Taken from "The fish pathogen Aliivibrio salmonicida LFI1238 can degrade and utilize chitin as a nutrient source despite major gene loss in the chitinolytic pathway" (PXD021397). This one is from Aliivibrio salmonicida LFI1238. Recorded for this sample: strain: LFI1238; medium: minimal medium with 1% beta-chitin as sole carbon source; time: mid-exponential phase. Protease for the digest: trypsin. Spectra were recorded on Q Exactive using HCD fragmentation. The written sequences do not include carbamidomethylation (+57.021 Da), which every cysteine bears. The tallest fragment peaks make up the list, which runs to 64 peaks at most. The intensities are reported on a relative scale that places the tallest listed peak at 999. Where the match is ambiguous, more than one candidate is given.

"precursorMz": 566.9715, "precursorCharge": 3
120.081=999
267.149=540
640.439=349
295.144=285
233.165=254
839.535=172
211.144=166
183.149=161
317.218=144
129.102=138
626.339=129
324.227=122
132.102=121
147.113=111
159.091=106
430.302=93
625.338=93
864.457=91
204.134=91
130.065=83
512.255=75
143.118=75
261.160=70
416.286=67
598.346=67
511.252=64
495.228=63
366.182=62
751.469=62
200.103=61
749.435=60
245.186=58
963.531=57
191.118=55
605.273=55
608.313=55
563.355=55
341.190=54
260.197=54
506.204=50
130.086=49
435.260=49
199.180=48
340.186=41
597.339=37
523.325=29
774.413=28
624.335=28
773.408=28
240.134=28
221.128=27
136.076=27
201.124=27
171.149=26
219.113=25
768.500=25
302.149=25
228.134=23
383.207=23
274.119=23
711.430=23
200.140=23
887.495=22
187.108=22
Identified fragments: immonium F (120.08) | y1-H2O (129.10) | y1-NH3 (130.09) | y1 (147.11) | immonium W (159.09) | a2 (191.12) | b2 (219.11) | y2 (260.20) | b3-H2O (302.15) | y4 (416.29) | internal DWFG (506.20) | y5 (563.36) | b6-H2O (605.27) | y6 (749.44) | y7 (864.46) | y8 (963.53)
ID: FATVM(ox)GLVDWFGVLK
How sure: 0.98
Modified residues: oxidation on M5 | Molecular formula: C82H123N17O20S | Mass error: +4.5 ppm | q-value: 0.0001 | Protein: Exported protein (VSAL_I0883, B6EHY9) | Position in protein: 154-168 | Residues the ladder does not order: F1-A2, T3-L7, G12-V13
Probably co-isolated: FFAQPILLGK/2 at m/z 567.34, with y2 (204.13) | b2 (295.14) | y3 (317.22) | b3 (366.18) | y4 (430.30) | y6 (640.44) | y7 (768.50) | y8 (839.54)